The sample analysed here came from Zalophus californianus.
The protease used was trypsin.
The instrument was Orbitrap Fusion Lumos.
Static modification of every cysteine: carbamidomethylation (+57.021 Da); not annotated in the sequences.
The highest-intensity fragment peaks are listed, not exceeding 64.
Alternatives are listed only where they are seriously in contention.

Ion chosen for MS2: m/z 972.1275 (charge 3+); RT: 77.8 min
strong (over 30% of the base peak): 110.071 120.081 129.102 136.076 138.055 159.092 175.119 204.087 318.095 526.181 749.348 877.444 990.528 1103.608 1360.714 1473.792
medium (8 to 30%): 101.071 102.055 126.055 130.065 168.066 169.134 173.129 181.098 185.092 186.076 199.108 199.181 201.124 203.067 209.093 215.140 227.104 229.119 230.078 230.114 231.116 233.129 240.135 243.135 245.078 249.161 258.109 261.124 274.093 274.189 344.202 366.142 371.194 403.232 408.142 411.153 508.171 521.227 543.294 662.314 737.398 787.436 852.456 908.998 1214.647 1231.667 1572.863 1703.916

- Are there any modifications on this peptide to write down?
  No, none.

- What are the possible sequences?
  EPSDDFDEYIMVIEQIIKSGSDEVR
Est. probability: 99%

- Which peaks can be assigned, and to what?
  imm. Q 101.071, a1 102.055, imm. F 120.081, imm. Y 136.076, y1 175.119, internal PS 185.092, a2 199.108, internal EV-CO 201.124, internal SD 203.067, b2-H2O 209.093, internal IE-CO 215.140, b2 227.104, internal EV 229.119, internal EQ-CO 230.114, internal MV 231.116, internal IE 243.135, internal DE 245.078, internal EQ 258.109, y2 274.189, internal SDD 318.095, internal IMV 344.202, internal IEQ 371.194, y3 403.232, internal DEY 408.142, b4-H2O 411.153, internal DEYI 521.227, b5-H2O 526.181, y6 662.314, y13++ 737.398, y7 749.348, y15++ 852.456, y8 877.444, y16++ 908.998, y9 990.528, y10 1103.608, y11-NH3 1214.647, y11 1231.667, y12 1360.714, y13 1473.792, y14 1572.863, y15 1703.916

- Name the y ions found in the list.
  y1, y2, y3, y6, y7, y8, y9, y10, y11, y12, y13, y14, y15 and y16.

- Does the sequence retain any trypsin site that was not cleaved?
  1 in total, after K18.

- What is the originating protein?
  Complement C3 (C3, A0A6J2C6Z1), residues 1551 to 1575.

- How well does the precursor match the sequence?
  We calculate m/z 972.1269, so the error is +0.6 ppm.